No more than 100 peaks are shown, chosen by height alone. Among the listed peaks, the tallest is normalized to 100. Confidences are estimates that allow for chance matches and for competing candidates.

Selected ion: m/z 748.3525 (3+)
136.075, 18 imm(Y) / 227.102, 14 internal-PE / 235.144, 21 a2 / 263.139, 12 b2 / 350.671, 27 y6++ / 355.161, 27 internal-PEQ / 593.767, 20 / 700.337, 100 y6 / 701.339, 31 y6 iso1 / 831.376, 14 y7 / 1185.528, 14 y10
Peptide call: YVAFETIYAPEQMPGQQDR
Reliability: 0.60
Alternative assignments: something else 0.40
Measured neutral mass: 2242.036 Da

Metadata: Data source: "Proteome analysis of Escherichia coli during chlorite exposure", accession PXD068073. Origin (species): Escherichia coli. The protease used was trypsin. For these measurements the instrument was Orbitrap Astral.